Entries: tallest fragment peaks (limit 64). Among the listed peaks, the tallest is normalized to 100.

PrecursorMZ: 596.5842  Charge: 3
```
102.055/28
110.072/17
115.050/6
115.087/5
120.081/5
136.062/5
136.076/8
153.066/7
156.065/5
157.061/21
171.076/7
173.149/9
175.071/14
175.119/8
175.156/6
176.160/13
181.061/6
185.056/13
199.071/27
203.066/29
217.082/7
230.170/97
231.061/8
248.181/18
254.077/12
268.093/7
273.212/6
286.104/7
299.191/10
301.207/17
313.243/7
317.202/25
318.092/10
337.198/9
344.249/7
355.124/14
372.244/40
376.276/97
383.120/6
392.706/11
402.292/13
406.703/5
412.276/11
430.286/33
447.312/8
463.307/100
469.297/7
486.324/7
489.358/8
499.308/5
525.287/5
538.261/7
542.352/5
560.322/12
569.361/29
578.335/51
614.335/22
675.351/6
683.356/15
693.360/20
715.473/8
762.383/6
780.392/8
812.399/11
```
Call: [TMT6plex]-SLS[Phospho]DS[Phospho]ESDDSK[TMT6plex]
Confidence in the match: moderate, 65%
Competing matches: [TMT6plex]-SLS[Phospho]DSES[Phospho]DDSK[TMT6plex] [very weak, 25%]; [TMT6plex]-SLSDS[Phospho]ES[Phospho]DDSK[TMT6plex] [very weak, 5%]
Annotation (best match): y1 at 376.276, y2 at 463.307, y3 at 578.335, y4 at 693.360, y5 at 780.392, b1 at 317.202, b2 at 430.286, y3-H2O at 560.322, y4-H2O at 675.351, y5-H2O at 762.383, b2-H2O at 412.276, b3-H3PO4 at 499.308, b4-H3PO4 at 614.335, a2 at 402.292, int(SDD) at 318.092, imm(E) at 102.055, cleaved tag at 230.170

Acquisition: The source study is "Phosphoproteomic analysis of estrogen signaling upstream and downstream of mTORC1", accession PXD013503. Taxon: Homo sapiens. Recorded for this sample: strain: MCF-7; material: cells; mixed conditions: estrogen; estrogen plus rapamycin. The data come from Q Exactive.